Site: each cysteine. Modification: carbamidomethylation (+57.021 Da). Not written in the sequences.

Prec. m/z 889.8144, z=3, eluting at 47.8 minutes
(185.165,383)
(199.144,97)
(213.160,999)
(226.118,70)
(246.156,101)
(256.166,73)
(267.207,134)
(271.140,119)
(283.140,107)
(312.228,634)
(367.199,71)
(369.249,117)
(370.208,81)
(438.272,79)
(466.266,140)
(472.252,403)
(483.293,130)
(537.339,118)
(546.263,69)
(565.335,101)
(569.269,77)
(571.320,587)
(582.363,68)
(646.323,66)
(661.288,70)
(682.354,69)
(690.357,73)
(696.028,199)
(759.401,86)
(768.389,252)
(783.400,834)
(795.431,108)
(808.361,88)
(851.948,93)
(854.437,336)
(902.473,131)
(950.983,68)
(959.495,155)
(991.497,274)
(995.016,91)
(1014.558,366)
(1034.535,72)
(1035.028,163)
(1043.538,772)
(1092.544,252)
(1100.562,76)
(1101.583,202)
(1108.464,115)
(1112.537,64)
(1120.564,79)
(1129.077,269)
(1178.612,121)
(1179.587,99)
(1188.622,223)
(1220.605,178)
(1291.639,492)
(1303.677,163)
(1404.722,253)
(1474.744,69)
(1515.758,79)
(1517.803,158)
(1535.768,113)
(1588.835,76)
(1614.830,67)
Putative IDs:
  VLVVGNPANTNALIAQTHAPDVPAER	0.99
Molecular formula: C116H191N35O37
Calculated mass: 2666.4140 Da
Precursor mass error: +2.8 ppm
Explained intensity: 73%
Protein match: Malate dehydrogenase (mdh, Q0RE66)
Organism: Frankia alni
Residues the ladder does not order: V1-L2, P20-D21, P23-R26
Explained peaks: [(472.25, "y4"), (571.32, "y5"), (783.40, "y7"), (854.44, "y8"), (991.50, "y9"), (1092.54, "y10"), (1220.61, "y11"), (1291.64, "y12"), (646.32, "y12(2+)"), (1404.72, "y13"), (1517.80, "y14"), (759.40, "y14(2+)"), (1588.84, "y15"), (851.95, "y16(2+)"), (902.47, "y17(2+)"), (959.50, "y18(2+)"), (995.02, "y19(2+)"), (1043.54, "y20(2+)"), (1100.56, "y21(2+)"), (1129.08, "y22(2+)"), (1178.61, "y23(2+)"), (213.16, "b2"), (312.23, "b3"), (582.36, "b6"), (950.98, "y18-NH3(2+)"), (1034.54, "y20-H2O(2+)"), (1035.03, "y20-NH3(2+)"), (1120.56, "y22-NH3(2+)"), (565.34, "b6-NH3"), (185.17, "a2"), (199.14, "internal VV"), (256.17, "internal VVG"), (271.14, "internal VGN"), (283.14, "internal NPA"), (369.25, "internal LVVG"), (370.21, "internal VVGN"), (569.27, "internal PANTNA")]
Likely also present: SPGSLYDHALATYDAGDQFDQGDAR, 3+, precursor 890.73. Ions: y2 246.16, y5 546.26, y6 661.29, y7 808.36, y10 1108.46, b11 1112.54

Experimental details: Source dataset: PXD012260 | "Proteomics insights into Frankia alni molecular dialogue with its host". Species of origin: Frankia alni ACN14a. Conditions of this sample: strain: ACN14a. Protease: trypsin. Measurements were performed with Q Exactive as the instrument.